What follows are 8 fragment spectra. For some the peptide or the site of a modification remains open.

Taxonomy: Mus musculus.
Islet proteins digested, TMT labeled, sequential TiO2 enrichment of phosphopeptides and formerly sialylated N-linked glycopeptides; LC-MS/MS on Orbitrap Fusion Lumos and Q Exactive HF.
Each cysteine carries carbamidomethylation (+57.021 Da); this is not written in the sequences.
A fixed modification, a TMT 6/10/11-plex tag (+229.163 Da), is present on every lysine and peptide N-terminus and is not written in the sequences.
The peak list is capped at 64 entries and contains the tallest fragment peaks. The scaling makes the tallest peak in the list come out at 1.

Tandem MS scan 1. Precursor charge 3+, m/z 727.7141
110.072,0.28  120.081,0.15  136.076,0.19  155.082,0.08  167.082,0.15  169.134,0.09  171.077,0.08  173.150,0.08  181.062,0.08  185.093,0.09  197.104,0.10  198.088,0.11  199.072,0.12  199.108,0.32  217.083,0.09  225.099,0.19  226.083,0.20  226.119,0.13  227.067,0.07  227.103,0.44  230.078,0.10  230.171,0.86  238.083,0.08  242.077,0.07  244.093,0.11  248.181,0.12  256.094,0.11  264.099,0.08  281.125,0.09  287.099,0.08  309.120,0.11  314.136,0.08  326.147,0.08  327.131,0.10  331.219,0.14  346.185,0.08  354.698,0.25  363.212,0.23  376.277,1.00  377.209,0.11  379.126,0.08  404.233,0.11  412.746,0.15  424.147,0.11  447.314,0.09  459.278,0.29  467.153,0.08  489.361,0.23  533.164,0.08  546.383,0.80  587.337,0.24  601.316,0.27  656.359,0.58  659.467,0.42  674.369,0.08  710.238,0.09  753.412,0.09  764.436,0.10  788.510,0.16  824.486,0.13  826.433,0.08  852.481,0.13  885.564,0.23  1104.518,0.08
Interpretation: not identified

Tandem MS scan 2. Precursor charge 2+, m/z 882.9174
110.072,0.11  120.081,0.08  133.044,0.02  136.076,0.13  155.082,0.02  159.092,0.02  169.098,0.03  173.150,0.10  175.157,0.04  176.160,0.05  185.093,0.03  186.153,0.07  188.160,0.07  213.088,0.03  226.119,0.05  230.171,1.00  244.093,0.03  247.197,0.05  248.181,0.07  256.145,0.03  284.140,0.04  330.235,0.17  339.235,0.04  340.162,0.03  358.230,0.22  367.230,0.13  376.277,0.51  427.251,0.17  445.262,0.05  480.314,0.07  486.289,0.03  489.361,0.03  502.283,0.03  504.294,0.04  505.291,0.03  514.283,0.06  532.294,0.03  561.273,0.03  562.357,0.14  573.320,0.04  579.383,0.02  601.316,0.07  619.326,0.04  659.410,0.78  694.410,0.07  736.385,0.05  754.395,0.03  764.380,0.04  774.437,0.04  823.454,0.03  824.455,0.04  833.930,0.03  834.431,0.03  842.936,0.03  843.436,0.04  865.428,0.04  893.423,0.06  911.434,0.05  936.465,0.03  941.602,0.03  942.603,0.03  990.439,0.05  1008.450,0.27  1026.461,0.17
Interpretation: QSSS(+79.97)YEDPWK
Estimated probability: 80%
Other possibilities: QSS(+79.97)SYEDPWK (15%)
Source protein: RalBP1-associated Eps domain-containing protein 1 (Reps1, O54916) | Position in protein: 271-280
Peak identities (best match): [(376.277, "y1"), (562.357, "y2"), (659.410, "y3"), (774.437, "y4"), (358.230, "b1"), (445.262, "b2"), (532.294, "b3"), (427.251, "b2-H2O"), (514.283, "b3-H2O"), (601.316, "b4-H3PO4"), (764.380, "b5-H3PO4"), (893.423, "b6-H3PO4"), (1008.450, "b7-H3PO4"), (330.235, "a1"), (504.294, "a3"), (833.930, "precursor-H3PO4(2+)"), (185.093, "int DP-CO"), (213.088, "int DP"), (256.145, "int PW-CO"), (284.140, "int PW"), (136.076, "immonium Y"), (159.092, "immonium W"), (230.171, "intact tag"), (834.431, "precursor-H3PO4(2+) 13C")]

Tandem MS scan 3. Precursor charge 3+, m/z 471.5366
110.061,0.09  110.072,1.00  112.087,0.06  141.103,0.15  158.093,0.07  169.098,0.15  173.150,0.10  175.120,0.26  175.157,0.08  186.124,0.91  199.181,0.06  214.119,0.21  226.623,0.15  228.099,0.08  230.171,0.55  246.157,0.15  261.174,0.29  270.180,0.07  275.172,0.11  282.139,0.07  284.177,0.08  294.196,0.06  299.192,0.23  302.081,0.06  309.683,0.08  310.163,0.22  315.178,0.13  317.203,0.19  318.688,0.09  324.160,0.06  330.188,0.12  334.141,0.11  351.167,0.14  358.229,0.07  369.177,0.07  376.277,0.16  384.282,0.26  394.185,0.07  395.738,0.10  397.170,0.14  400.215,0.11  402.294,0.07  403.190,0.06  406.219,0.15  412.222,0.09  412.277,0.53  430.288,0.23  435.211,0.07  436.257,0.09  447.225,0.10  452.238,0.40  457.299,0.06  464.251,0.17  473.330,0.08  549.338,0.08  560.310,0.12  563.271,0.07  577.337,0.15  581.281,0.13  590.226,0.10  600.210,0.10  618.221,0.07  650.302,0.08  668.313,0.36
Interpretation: S(+79.97)IHSEHS(+79.97)AR
Estimated probability: 98%
Other possibilities: none in contention
Precursor error: +2.1 ppm | Source protein: Protein transport protein Sec16A (Sec16a, E9QAT4) | Position in protein: 1362-1370
Peak identities: [(175.120, "y1"), (246.157, "y2"), (397.170, "b1"), (324.160, "b3(2+)"), (158.093, "y1-NH3"), (315.178, "y3-H3PO4"), (452.238, "y4-H3PO4"), (226.623, "y4-H3PO4(2+)"), (581.281, "y5-H3PO4"), (668.313, "y6-H3PO4"), (403.190, "y7-H3PO4(2+)"), (412.277, "b2-H3PO4"), (549.338, "b3-H3PO4"), (275.172, "b3-H3PO4(2+)"), (318.688, "b4-H3PO4(2+)"), (369.177, "a1"), (110.072, "immonium H"), (112.087, "immonium R-NH3"), (230.171, "intact tag")]

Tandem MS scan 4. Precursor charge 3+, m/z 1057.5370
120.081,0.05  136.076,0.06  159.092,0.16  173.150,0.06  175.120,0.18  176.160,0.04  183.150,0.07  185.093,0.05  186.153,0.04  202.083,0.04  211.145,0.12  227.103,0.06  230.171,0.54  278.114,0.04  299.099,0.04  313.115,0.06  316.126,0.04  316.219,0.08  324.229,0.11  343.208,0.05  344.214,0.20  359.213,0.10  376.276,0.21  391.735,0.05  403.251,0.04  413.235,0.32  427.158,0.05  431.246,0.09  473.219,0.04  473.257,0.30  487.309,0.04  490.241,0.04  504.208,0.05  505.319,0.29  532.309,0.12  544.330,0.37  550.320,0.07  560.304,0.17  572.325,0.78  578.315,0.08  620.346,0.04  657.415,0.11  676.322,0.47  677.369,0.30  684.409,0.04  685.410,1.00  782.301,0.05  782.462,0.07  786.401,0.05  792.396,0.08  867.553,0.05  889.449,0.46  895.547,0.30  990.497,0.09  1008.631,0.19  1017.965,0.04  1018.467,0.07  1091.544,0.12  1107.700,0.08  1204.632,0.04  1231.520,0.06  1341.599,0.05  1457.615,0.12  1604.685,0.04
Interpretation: ENVIPLLVTS(+79.97)NSDQFLTTPDGDEK
Estimated probability: 45%
Other possibilities: ENVIPLLVTSNS(+79.97)DQFLTTPDGDEK (30%); ENVIPLLVT(+79.97)SNSDQFLTTPDGDEK (25%)
Source protein: Transmembrane anterior posterior transformation protein 1 (Tapt1, Q4VBD2) | Position in protein: 509-532
Peak identities (best match): [(376.276, "y1"), (505.319, "y2"), (620.346, "y3"), (677.369, "y4"), (792.396, "y5"), (889.449, "y6"), (990.497, "y7"), (1091.544, "y8"), (1204.632, "y9"), (359.213, "b1"), (473.257, "b2"), (572.325, "b3"), (685.410, "b4"), (782.462, "b5"), (895.547, "b6"), (1008.631, "b7"), (1107.700, "b8"), (487.309, "y2-H2O"), (544.330, "a3"), (657.415, "a4"), (867.553, "a6"), (183.150, "int IP-CO"), (202.083, "int NS"), (211.145, "int IP"), (324.229, "int IPL"), (413.235, "int LTTP"), (120.081, "immonium F"), (230.171, "intact tag")]

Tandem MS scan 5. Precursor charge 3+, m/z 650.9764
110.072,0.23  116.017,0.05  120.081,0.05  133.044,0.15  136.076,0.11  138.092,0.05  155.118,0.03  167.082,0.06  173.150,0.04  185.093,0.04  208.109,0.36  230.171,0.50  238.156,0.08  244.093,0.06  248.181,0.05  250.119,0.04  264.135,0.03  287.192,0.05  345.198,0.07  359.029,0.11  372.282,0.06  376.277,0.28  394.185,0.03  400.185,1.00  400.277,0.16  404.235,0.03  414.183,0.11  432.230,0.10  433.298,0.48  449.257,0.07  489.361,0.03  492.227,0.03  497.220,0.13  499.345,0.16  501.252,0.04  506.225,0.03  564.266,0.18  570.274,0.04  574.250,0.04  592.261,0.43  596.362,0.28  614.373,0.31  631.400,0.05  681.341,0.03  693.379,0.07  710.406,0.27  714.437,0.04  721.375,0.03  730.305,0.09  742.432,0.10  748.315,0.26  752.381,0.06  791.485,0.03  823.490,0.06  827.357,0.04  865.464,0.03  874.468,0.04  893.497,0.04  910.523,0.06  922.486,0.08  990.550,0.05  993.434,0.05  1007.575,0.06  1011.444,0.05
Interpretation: no confident match

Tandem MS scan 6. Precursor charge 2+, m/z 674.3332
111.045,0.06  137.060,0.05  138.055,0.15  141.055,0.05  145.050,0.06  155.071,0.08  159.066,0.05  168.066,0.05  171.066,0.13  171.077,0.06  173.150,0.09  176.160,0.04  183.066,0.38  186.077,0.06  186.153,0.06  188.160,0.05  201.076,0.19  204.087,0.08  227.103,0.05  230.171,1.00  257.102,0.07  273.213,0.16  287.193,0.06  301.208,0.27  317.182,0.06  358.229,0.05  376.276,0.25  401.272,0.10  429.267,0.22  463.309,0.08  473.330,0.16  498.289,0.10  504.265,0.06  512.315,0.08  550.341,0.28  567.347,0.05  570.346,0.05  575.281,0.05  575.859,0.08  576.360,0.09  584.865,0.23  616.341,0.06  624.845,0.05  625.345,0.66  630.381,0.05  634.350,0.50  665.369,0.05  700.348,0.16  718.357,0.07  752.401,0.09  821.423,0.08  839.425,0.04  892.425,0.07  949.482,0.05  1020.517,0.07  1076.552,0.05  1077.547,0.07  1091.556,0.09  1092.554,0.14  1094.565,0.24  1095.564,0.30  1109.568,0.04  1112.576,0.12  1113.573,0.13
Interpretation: AQS(+79.97)SDSSK
Estimated probability: 90%
Other possibilities: AQSS(+79.97)DSSK (5%)
Precursor error: +2.5 ppm | Source protein: Vacuolar protein sorting-associated protein 51 homolog (Vps51, Q3UVL4) | Position in protein: 638-645
Peak identities (best match): [(376.276, "y1"), (463.309, "y2"), (550.341, "y3"), (665.369, "y4"), (752.401, "y5"), (301.208, "b1"), (429.267, "b2"), (821.423, "y6-H3PO4"), (949.482, "y7-H3PO4"), (498.289, "b3-H3PO4"), (700.348, "b5-H3PO4"), (273.213, "a1"), (401.272, "a2"), (625.345, "precursor-H3PO4(2+)"), (230.171, "intact tag")]

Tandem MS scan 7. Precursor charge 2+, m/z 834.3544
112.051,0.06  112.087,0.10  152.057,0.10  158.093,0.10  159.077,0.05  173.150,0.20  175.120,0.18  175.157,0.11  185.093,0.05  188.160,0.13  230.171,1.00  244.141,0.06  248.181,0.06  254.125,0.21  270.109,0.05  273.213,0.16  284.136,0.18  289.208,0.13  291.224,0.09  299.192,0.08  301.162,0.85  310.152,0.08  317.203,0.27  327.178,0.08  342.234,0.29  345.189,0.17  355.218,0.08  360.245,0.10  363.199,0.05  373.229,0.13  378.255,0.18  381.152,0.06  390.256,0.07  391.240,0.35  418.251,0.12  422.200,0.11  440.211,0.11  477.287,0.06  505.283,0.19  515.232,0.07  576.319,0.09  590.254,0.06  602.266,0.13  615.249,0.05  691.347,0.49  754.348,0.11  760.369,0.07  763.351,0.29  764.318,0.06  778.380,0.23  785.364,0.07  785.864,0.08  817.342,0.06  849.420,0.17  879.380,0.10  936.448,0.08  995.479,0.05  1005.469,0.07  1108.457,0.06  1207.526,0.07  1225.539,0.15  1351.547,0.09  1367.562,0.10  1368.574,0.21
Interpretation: STSADSASSSDTS(+79.97)R
Estimated probability: 80%
Other possibilities: STSADSASS(+79.97)SDTSR (10%)
Source protein: Serine/arginine repetitive matrix protein 2 (Srrm2, Q8BTI8) | Position in protein: 263-276
Peak identities (best match): [(175.120, "y1"), (317.203, "b1"), (418.251, "b2"), (505.283, "b3"), (576.319, "b4"), (691.347, "b5"), (778.380, "b6"), (849.420, "b7"), (936.448, "b8"), (1225.539, "b11"), (158.093, "y1-NH3"), (244.141, "y2-H3PO4"), (345.189, "y3-H3PO4"), (879.380, "y9-H3PO4"), (760.369, "b6-H2O"), (1005.469, "b9-H2O"), (1207.526, "b11-H2O"), (289.208, "a1"), (390.256, "a2"), (477.287, "a3"), (785.364, "precursor-H3PO4(2+)"), (112.087, "immonium R-NH3"), (230.171, "intact tag"), (785.864, "precursor-H3PO4(2+) 13C")]

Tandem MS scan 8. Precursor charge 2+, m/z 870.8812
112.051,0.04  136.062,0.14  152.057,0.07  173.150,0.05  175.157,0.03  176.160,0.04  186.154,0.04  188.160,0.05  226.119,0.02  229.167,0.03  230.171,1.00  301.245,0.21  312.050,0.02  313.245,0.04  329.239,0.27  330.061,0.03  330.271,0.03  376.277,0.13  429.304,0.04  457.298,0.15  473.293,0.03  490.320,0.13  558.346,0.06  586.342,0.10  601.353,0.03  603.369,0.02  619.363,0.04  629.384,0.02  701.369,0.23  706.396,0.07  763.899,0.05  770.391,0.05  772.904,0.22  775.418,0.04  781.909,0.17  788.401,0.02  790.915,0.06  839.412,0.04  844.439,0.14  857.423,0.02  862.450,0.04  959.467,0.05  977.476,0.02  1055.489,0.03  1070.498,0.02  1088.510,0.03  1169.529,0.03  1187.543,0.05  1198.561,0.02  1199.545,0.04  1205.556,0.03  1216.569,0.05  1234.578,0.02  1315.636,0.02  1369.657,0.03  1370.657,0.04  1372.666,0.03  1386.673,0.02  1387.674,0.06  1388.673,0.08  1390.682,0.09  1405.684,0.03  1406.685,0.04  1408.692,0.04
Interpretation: VQEDS(+79.97)S(+79.97)SENK
Estimated probability: 55%
Other possibilities: VQEDS(+79.97)SS(+79.97)ENK (40%); VQEDSS(+79.97)S(+79.97)ENK (5%)
Source protein: Transcriptional regulator ATRX (Atrx, Q61687) | Position in protein: 1417-1426
Peak identities (best match): [(376.277, "y1"), (490.320, "y2"), (619.363, "y3"), (706.396, "y4"), (329.239, "b1"), (457.298, "b2"), (586.342, "b3"), (701.369, "b4"), (473.293, "y2-NH3"), (601.353, "y3-H2O"), (775.418, "y5-H3PO4"), (770.391, "b5-H3PO4"), (301.245, "a1"), (429.304, "a2"), (558.346, "a3"), (230.171, "intact tag")]